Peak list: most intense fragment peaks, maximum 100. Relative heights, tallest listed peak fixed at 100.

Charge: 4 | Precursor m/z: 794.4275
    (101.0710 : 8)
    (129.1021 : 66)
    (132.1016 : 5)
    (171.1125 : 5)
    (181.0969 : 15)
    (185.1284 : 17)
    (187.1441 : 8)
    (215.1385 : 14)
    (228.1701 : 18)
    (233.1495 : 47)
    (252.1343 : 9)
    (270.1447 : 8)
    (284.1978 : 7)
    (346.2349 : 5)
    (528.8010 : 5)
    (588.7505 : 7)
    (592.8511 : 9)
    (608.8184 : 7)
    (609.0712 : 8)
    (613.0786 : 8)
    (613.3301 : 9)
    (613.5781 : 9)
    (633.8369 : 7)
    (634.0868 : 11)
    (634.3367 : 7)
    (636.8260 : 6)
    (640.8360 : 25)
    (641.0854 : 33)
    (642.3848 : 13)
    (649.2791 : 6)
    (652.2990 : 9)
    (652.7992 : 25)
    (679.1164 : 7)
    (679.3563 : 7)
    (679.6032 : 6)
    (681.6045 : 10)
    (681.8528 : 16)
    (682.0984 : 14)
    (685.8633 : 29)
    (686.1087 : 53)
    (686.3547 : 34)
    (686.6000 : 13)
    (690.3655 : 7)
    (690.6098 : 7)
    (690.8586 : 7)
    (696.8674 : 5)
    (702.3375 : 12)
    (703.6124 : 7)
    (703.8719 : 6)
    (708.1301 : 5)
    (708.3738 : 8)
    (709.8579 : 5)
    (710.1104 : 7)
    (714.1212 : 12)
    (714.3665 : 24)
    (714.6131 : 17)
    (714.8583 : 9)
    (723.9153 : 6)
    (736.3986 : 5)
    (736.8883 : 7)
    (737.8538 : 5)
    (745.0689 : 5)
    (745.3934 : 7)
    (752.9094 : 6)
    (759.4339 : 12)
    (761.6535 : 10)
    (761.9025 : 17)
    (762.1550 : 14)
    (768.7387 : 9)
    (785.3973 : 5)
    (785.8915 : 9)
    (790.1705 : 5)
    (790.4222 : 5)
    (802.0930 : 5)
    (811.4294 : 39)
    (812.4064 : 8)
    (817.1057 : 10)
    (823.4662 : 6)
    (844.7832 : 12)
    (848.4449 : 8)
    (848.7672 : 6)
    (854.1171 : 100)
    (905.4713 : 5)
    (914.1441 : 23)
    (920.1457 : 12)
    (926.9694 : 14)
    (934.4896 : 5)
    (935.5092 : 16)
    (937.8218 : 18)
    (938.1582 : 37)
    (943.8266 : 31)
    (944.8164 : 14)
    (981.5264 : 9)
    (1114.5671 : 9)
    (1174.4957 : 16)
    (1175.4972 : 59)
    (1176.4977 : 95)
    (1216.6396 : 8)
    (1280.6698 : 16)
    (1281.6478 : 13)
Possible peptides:
#1 LGRQQMTKLKVYAGASHPHEAQQPTAITL (secure, 99%)
PTMs: none
Precursor error: +1.3 ppm
Protein: Large ribosomal subunit protein uL13 (rplM, B2URH4)
Protein positions: 114-142
Organism: Akkermansia muciniphila
Neutral mass: 3173.681 Da
Assignments:
132.1016: y1
233.1495: y2
346.2349: y3
171.1125: b2
714.3665: b6
528.8010: b9^2
592.8511: b10^2
642.3848: b11^2
723.9153: b12^2
759.4339: b13^2
823.4662: b15^2
935.5092: b17^2
745.0689: b20^3
768.7387: b21^3
1216.6396: b22^2
811.4294: b22^3
1280.6698: b23^2
854.1171: b23^3
920.1457: b25^3
943.8266: b26^3
981.5264: b27^3
215.1385: y2-H2O
790.1705: precursor-NH3^4
252.1343: internal-PTA-H2O
270.1447: internal-PTA
101.0710: imm Q
790.4222: precursor-NH3^4 isotope

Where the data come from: The sample originates from Akkermansia muciniphila ATCC BAA-835. Experimental condition: strain: MucT (ATCC BAA-835); material: cells; medium: basal medium; treatment: vehicle control; time: 12 h. The proteins underwent trypsin digestion. Acquisition: HCD on Orbitrap Exploris 480.